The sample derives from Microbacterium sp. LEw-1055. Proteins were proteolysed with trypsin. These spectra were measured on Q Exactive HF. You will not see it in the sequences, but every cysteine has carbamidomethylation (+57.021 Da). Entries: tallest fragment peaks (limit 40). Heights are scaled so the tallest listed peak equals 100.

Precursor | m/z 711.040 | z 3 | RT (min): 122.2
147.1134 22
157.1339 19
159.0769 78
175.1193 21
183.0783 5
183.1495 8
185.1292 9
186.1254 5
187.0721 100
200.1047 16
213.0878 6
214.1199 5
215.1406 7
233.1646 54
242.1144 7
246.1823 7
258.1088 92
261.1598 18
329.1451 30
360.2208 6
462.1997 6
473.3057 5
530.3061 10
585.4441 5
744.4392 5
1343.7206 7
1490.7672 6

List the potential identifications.
DAAALAQFDEILRDELNVK, 99%

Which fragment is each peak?
147.11 y1 | 157.13 internal-AL-CO | 159.08 a2 | 185.13 internal-AL | 186.13 internal-NV-CO | 187.07 b2 | 200.10 internal-AQ | 214.12 internal-NV | 246.18 y2 | 258.11 b3 | 329.15 b4 | 360.22 y3 | 462.20 internal-AQFD | 473.31 y4 | 1343.72 y11 | 1490.77 y12

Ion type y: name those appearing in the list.
y1, y2, y3, y4, y11 and y12.

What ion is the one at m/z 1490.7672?
At m/z 1490.7672 the ion is y12, which denotes the last 12 residues (FDEILRDELNVK), charge 1+.

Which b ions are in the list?
b2, b3 and b4.

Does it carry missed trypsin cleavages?
Cleavage did not occur after R13; the total is 1.